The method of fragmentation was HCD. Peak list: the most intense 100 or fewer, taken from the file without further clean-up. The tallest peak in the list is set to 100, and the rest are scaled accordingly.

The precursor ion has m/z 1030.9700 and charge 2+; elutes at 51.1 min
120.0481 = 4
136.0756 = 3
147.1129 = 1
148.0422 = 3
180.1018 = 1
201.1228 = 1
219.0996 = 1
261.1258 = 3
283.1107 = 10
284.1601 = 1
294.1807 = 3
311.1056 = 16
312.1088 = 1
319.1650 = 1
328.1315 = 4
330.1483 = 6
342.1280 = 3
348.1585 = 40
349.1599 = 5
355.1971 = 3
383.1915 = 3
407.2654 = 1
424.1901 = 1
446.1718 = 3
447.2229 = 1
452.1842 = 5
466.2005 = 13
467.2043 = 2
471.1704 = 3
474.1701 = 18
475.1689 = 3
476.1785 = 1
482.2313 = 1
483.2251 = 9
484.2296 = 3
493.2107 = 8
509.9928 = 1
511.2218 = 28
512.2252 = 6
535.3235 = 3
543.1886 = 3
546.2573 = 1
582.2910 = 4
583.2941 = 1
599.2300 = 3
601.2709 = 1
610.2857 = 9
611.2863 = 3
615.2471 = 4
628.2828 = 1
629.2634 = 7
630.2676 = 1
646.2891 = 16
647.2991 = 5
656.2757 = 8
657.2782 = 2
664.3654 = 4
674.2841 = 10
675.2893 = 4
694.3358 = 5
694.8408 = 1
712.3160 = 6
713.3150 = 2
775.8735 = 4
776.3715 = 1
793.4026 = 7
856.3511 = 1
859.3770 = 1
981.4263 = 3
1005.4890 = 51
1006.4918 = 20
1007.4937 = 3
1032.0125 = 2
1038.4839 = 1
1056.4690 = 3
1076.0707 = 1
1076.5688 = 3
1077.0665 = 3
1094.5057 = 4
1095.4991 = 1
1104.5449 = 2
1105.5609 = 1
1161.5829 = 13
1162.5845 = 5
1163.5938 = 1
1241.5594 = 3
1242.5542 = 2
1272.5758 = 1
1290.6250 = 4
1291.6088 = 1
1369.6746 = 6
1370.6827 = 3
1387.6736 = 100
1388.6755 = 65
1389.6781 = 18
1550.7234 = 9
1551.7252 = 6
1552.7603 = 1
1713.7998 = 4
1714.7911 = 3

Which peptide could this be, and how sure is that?
1) SLM[Oxidation]YYPEGVPDEEQLFK (confidence 90%)

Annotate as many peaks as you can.
  136.0756 immonium Y
  147.1129 y1
  201.1228 b2
  261.1258 internal LM[Oxidation]
  283.1107 internal M[Oxidation]Y-28
  284.1601 b3-64
  294.1807 y2
  311.1056 internal M[Oxidation]Y
  312.1088 internal M[Oxidation]Y M+1
  330.1483 b3-18
  342.1280 internal PDE
  348.1585 b3
  349.1599 b3 M+1
  383.1915 internal PEGV
  407.2654 y3
  424.1901 internal LM[Oxidation]Y
  447.2229 b4-64
  471.1704 internal PDEE
  474.1701 internal M[Oxidation]YY
  475.1689 internal M[Oxidation]YY M+1
  483.2251 a4
  484.2296 a4 M+1
  493.2107 b4-18
  511.2218 b4
  512.2252 b4 M+1
  535.3235 y4
  599.2300 internal PDEEQ
  610.2857 b5-64
  611.2863 b5-64 M+1
  646.2891 a5
  656.2757 b5-18
  657.2782 b5-18 M+1
  664.3654 y5
  674.2841 b5
  675.2893 b5 M+1
  694.3358 y12(2+)
  694.8408 y12(2+) M+1
  712.3160 internal PDEEQL
  713.3150 internal PDEEQL M+1
  775.8735 y13(2+)
  776.3715 y13(2+) M+1
  793.4026 y6
  1005.4890 y8
  1006.4918 y8 M+1
  1007.4937 y8 M+2
  1056.4690 b9
  1161.5829 y10
  1162.5845 y10 M+1
  1163.5938 y10 M+2
  1290.6250 y11
  1369.6746 y12-18
  1370.6827 y12-18 M+1
  1387.6736 y12
  1388.6755 y12 M+1
  1389.6781 y12 M+2
  1550.7234 y13
  1551.7252 y13 M+1
  1713.7998 y14
  1714.7911 y14 M+1

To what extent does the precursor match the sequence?
The deviation from the calculated m/z of 1030.9797 is -9.4 ppm.